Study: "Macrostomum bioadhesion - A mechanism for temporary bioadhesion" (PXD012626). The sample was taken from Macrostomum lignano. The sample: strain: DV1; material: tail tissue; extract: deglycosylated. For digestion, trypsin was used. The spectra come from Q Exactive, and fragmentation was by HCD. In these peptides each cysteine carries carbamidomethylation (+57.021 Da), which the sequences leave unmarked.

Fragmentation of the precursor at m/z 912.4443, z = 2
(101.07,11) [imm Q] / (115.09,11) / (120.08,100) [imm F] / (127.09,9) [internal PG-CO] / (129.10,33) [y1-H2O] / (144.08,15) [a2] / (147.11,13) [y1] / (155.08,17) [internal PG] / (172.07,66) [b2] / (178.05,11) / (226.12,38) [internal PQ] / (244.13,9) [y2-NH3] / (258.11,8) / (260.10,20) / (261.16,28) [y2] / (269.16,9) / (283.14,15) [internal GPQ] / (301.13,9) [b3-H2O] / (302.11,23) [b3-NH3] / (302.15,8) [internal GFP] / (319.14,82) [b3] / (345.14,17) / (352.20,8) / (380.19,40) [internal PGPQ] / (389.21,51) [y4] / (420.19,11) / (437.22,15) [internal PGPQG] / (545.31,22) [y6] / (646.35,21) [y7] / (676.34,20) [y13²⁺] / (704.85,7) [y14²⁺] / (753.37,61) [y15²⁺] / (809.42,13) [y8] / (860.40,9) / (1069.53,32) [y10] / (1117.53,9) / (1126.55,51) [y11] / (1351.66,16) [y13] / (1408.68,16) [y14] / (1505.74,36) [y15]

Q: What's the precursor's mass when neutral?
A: Neutral mass = 2 × (m/z − 1.00728) = 1822.874 Da.

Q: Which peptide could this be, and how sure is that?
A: NGFPGPQGPYYTGVGANK
Estimated confidence: very strong

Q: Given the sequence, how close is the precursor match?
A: Since the calculated m/z is 912.4392, the error works out to +5.6 ppm.

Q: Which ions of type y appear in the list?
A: y1, y2, y4, y6, y7, y8, y10, y11, y13, y14 and y15.

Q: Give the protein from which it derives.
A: Glutamine synthetase (A0A1I8GI57), residues 151 to 168; number of other genes with the same peptide: 6.

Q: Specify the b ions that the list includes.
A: b2 and b3.